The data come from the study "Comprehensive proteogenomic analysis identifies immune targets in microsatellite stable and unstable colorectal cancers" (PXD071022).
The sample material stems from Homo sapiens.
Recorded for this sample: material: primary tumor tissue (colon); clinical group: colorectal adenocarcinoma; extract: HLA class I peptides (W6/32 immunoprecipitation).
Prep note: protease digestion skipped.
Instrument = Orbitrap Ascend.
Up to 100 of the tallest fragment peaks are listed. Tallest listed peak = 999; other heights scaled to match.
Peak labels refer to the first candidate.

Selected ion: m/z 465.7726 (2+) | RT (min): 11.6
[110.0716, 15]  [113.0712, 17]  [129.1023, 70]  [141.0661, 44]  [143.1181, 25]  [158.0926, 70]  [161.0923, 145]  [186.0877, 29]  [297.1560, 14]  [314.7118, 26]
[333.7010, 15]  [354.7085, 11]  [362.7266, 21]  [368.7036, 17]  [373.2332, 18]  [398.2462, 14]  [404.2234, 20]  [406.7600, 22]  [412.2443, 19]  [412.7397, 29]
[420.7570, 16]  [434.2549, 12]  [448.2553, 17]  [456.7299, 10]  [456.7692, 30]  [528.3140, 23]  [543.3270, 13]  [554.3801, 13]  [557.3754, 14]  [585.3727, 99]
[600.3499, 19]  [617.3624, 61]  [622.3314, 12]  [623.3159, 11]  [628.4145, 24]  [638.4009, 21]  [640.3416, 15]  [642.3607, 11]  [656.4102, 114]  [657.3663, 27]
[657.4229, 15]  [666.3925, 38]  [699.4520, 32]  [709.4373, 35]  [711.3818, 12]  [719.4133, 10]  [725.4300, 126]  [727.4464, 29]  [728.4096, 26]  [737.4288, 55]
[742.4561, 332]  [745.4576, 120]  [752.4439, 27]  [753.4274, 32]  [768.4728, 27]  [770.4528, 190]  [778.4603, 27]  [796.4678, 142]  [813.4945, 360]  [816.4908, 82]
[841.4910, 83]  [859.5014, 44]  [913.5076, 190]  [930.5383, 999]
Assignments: a2 158.0926, y2 161.0923, b2 186.0877, b3-NH3 297.1560, y8²⁺ 373.2332, b9-H2O²⁺ 412.2443, b9-NH3²⁺ 412.7397, precursor-H2O²⁺ 456.7692, b6 600.3499, y7 617.3624, b7-NH3 640.3416, b7 657.3663, y8-H2O 727.4464, a8 742.4561, y8 745.4576, b8-H2O 752.4439, b8-NH3 753.4274, b8 770.4528, a9 813.4945, y9 816.4908, b9 841.4910, precursor 930.5383
Rank 1: NAKKGTGIAA (0.99)
Monoisotopic mass: 929.5294 Da | Precursor error: +1.3 ppm | Cleavages seen: 7 of 9 | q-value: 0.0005 | Source protein: Small ribosomal subunit protein uS11m (MRPS11, P82912) | Residues: 119-128 | Protein's organism: Homo sapiens | Measured neutral mass: 929.531 Da | Order not shown by the fragments: K4-T6